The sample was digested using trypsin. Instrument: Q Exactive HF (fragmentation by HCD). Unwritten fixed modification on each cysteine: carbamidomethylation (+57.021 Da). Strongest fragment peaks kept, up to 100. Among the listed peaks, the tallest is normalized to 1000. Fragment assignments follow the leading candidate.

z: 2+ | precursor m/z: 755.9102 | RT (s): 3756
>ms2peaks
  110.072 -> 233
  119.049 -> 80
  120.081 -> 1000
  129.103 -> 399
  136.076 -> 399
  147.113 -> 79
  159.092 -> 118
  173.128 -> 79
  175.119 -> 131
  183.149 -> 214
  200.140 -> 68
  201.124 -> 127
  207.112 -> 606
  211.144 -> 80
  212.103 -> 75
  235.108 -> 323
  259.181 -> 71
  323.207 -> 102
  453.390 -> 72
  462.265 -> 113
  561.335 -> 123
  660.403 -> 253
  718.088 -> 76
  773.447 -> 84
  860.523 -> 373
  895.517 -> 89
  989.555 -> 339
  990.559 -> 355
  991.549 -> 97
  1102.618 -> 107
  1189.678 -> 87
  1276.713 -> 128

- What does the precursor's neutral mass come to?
  1509.806 Da, the result of (m/z minus 1.00728) times 2.

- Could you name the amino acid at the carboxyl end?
  Arginine (R)

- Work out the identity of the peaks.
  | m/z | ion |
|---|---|
| 175.12 | y1 |
| 462.27 | y4 |
| 561.34 | y5 |
| 660.40 | y6 |
| 860.52 | y8 |
| 989.56 | y9 |
| 1189.68 | y11 |
| 1276.71 | y12 |
| 235.11 | b2 |
| 207.11 | a2 |
| 173.13 | internal SL-CO |
| 201.12 | internal SL |
| 120.08 | imm F |
| 990.56 | y9 M+1 |

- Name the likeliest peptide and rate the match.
  1. SFSSLESLVVSVTR [99%]

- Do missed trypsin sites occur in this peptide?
  There are none.

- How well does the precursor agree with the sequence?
  m/z calculated: 755.9092. Resulting error: +1.3 ppm.

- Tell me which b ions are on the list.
  b2.